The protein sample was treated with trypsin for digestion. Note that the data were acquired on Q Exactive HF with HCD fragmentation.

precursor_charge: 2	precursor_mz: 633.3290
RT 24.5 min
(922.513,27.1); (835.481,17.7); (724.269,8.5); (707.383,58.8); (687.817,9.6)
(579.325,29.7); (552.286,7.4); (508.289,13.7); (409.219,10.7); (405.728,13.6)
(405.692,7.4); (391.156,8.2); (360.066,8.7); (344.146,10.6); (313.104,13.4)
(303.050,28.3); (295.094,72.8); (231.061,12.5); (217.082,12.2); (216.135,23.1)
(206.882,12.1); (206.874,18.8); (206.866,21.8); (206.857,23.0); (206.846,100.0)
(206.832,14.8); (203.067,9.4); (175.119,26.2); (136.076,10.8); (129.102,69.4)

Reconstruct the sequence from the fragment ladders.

Neutral mass 1264.643 Da (precursor m/z 633.3290, 2+).

We read the y series from the C-terminus, starting from water plus a proton (19.018):
y1 175.119: +156.101 = R
y3 409.219: +234.100 = a mass that would fit A + Y, or F + S, or H + P
y4 508.289: +99.070 = V
y5 579.325: +71.036 = A
y6 707.383: +128.058 = Q
y7 835.481: +128.098 = K
y8 922.513: +87.032 = S
Last y ion to whole peptide (MH+): 343.14 = a stretch of undetermined residues

b series, N-terminal residue first, counted from a proton (1.007):
b2 231.061: +230.054 = perhaps D + D
b3 344.146: +113.085 = L/I

The steps fix [230.054]LSKQAV[234.100]R, where a mass stands for residues that they leave open. Mass does not tell L from I, so L stands for either.

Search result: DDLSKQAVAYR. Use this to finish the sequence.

- DD: calculated 230.054, observed 230.054
- AY: calculated 234.100, observed 234.100
Peptide mass: 1264.641 Da (calculated).

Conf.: high
Ions assigned: 175.119 = y1; 409.219 = y3; 508.289 = y4; 579.325 = y5; 707.383 = y6; 835.481 = y7; 922.513 = y8; 231.061 = b2; 344.146 = b3; 203.067 = a2; 136.076 = imm(Y)